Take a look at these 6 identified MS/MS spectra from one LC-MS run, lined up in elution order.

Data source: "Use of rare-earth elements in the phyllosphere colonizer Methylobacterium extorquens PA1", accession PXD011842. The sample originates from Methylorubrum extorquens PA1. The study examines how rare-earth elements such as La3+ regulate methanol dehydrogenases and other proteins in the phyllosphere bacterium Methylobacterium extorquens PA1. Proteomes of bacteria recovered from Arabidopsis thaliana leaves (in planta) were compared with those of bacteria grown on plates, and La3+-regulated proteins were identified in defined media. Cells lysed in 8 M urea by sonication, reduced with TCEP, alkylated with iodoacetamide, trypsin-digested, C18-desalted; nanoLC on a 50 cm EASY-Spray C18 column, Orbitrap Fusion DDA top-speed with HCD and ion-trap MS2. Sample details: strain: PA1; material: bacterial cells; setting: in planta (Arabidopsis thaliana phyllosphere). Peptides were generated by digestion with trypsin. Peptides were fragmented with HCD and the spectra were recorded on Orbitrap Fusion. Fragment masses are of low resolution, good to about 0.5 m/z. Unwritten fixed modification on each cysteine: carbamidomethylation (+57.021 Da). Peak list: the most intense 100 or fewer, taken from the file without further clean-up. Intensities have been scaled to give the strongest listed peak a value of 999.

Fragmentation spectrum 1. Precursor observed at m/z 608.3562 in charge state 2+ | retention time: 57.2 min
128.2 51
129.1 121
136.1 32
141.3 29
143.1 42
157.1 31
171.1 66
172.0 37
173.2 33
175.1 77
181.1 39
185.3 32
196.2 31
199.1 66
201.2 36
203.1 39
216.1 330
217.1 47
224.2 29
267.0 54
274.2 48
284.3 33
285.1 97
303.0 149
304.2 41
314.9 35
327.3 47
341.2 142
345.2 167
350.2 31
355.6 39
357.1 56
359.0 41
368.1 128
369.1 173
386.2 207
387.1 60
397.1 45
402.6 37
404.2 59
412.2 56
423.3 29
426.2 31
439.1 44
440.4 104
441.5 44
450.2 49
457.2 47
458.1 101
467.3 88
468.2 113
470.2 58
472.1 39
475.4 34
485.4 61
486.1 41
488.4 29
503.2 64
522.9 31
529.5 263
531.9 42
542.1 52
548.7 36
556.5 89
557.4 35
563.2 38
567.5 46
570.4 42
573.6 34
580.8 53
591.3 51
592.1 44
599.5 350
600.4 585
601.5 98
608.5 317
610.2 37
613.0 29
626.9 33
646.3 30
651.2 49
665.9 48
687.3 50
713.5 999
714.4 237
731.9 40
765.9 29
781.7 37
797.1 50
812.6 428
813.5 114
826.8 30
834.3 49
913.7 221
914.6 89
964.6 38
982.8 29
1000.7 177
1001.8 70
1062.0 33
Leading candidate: TNSTVIAALAVR
Conf.: 99%
Annotation: 157.1 (y1-H2O+), 175.1 (y1+), 199.1 (b2-NH3+), 216.1 (b2+), 274.2 (y2+), 285.1 (b3-H2O+), 303.0 (b3+), 327.3 (y3-H2O+), 345.2 (y3+), 386.2 (b4-H2O+), 404.2 (b4+), 440.4 (y4-H2O+), 458.1 (y4+), 475.4 (a5+), 485.4 (b5-H2O+), 503.2 (b5+), 529.5 (y5+), 599.5 (parent-H2O++), 600.4 (y6+), 601.5 (y6+ iso1), 687.3 (b7+), 713.5 (y7+), 714.4 (y7+ iso1), 812.6 (y8+), 813.5 (y8+ iso1), 913.7 (y9+), 914.6 (y9+ iso1), 1000.7 (y10+), 1001.8 (y10+ iso1)

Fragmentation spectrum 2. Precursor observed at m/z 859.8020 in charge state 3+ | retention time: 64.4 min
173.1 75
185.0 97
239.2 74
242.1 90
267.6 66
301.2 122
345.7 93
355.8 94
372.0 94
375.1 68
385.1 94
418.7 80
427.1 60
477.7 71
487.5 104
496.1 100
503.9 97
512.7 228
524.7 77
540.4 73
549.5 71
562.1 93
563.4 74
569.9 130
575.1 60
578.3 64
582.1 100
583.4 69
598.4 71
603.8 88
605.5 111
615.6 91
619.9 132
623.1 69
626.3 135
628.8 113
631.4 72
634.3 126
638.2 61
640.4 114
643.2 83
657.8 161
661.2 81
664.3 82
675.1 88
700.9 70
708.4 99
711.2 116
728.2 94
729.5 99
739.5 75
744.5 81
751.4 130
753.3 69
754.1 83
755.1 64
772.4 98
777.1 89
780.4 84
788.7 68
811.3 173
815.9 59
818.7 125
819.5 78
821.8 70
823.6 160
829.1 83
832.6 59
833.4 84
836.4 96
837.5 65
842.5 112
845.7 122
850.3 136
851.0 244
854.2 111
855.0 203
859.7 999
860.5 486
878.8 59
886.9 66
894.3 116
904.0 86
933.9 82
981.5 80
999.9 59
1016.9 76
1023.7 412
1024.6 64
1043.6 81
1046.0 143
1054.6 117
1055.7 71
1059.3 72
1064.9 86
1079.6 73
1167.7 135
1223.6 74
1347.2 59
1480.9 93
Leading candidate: ALGNRPFVAQTANDVPDALKNLPR
Conf.: 90%
Annotation: 185.0 (b2+), 242.1 (b3+), 739.5 (b7-NH3+), 811.3 (y7+), 836.4 (y23+++), 854.2 (parent-H2O+++), 1023.7 (y9+), 1024.6 (y9+ iso1), 1054.6 (b10+), 1055.7 (b10+ iso1)

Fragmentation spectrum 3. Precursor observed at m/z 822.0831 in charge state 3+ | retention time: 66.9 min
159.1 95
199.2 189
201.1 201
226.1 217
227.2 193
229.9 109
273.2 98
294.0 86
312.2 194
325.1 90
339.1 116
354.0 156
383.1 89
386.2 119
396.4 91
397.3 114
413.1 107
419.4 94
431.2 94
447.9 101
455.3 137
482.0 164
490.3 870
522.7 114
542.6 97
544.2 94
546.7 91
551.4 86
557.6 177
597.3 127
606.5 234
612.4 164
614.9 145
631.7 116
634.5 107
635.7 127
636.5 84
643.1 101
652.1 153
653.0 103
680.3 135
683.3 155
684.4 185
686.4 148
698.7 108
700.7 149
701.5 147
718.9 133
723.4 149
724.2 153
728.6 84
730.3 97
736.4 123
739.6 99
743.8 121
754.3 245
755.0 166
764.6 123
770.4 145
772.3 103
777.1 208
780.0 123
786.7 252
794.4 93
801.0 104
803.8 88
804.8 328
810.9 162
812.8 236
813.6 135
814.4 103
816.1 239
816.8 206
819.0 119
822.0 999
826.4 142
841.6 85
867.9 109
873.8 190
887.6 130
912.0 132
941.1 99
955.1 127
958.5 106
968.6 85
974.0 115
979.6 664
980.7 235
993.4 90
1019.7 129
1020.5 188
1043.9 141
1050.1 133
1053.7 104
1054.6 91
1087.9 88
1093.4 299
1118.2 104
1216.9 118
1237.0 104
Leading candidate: ISELTAAGATLTVEGAPQAGSGSYGR
Conf.: 98%
Annotation: 201.1 (b2+), 490.3 (y10++), 544.2 (b5+), 597.3 (b6-H2O+), 614.9 (b13++), 683.3 (y7+), 686.4 (b7+), 718.9 (y15++), 754.3 (y8+), 979.6 (y10+), 980.7 (y10+ iso1)

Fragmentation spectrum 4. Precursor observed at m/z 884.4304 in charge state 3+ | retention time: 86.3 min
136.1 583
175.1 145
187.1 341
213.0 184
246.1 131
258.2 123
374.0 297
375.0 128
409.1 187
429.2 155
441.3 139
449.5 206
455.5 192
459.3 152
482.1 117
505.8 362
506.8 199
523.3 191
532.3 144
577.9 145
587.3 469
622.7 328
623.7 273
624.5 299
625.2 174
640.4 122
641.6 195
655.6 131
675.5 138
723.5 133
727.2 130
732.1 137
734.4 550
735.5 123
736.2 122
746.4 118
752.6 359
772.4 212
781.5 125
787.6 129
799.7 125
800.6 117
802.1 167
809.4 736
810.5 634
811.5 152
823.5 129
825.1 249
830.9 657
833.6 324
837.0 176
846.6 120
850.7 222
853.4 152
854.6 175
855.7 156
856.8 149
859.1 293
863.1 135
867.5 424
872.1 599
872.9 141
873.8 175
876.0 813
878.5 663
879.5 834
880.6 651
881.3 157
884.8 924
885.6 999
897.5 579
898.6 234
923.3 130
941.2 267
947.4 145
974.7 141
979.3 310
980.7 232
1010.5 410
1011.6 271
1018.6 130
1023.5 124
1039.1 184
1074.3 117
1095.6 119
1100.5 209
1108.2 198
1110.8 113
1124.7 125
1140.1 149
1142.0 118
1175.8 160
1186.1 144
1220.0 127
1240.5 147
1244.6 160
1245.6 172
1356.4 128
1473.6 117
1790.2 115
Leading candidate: HAEPDALYLYALDAEGLGQSYQAR
Conf.: 99%
Annotation: 136.1 (Y immonium), 175.1 (y1+), 246.1 (y2+), 374.0 (y3+), 449.5 (b8++), 505.8 (b9++), 532.3 (b5-H2O+), 587.3 (b10++), 624.5 (y5+), 734.4 (b7+), 735.5 (b7+ iso1), 752.6 (y6+), 772.4 (b14++), 809.4 (y7+), 837.0 (b15++), 879.5 (b8-H2O+), 897.5 (b8+), 898.6 (b8+ iso1), 979.3 (y9+), 1010.5 (b9+), 1011.6 (b9+ iso1), 1244.6 (b11+)

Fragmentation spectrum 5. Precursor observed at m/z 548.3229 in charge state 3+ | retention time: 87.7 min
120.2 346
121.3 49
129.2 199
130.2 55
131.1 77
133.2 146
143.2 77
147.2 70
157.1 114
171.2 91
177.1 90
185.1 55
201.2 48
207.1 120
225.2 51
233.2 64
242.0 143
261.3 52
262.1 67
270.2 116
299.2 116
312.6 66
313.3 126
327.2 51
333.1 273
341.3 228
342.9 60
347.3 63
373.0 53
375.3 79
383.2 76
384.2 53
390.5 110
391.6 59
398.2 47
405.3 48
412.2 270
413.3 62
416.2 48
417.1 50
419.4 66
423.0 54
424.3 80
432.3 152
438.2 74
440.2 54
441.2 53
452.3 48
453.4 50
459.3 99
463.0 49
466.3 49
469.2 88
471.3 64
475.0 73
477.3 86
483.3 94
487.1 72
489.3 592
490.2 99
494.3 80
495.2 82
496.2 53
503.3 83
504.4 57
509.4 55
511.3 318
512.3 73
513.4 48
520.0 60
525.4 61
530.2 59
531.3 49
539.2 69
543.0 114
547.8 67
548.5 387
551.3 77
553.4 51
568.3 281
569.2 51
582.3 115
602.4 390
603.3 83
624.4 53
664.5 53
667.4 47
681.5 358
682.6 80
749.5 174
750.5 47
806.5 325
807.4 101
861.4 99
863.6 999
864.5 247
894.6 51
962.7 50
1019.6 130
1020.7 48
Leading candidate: IQAVVIGVGGFLGVGEK
Conf.: 99%
Annotation: 120.2 (F immonium), 129.2 (y1-H2O+), 147.2 (y1+), 242.0 (b2+), 313.3 (b3+), 333.1 (y3+), 412.2 (b4+), 413.3 (b4+ iso1), 432.3 (y4+ or y9++), 483.3 (a5+), 489.3 (y5+), 490.2 (y5+ iso1), 494.3 (b5-NH3+), 511.3 (b5+), 602.4 (y6+), 603.3 (y6+ iso1), 624.4 (b6+), 681.5 (b7+), 682.6 (b7+ iso1), 749.5 (y7+), 750.5 (y7+ iso1), 806.5 (y8+), 807.4 (y8+ iso1), 863.6 (y9+), 864.5 (y9+ iso1), 894.6 (b10+), 1019.6 (y11+), 1020.7 (y11+ iso1)

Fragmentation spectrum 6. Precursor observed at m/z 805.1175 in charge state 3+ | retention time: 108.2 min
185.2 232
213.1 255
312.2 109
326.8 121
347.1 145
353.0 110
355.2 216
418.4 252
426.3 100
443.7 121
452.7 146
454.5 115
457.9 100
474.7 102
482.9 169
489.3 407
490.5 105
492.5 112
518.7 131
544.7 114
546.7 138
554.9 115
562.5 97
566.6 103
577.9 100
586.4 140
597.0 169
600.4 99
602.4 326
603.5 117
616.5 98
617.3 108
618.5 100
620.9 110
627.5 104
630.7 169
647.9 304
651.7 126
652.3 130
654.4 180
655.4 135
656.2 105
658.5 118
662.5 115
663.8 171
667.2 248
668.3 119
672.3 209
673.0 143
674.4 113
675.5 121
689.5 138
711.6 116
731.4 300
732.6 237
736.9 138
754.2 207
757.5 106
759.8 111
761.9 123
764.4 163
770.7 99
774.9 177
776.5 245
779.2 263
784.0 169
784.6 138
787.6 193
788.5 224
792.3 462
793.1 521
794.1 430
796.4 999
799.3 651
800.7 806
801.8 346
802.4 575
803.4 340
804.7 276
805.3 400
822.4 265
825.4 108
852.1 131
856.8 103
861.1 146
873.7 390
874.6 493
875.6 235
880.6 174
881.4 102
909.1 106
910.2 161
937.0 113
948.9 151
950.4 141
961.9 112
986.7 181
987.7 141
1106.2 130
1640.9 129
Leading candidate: VLVAAYSTSPDPLLIAAEIAAATR
Conf.: 99%
Annotation: 185.2 (a2+), 213.1 (b2+), 312.2 (b3+), 347.1 (y3+), 418.4 (y4+), 489.3 (y5+), 490.5 (y5+ iso1), 602.4 (y6+), 603.5 (y6+ iso1), 617.3 (b6+), 731.4 (y7+), 761.9 (y15++ or b15-H2O++), 799.3 (parent-H2O+++), 802.4 (y8+), 803.4 (y8+ iso1), 873.7 (y9+), 874.6 (b9-H2O+), 875.6 (b9-H2O+ iso1), 986.7 (y10+), 987.7 (y10+ iso1)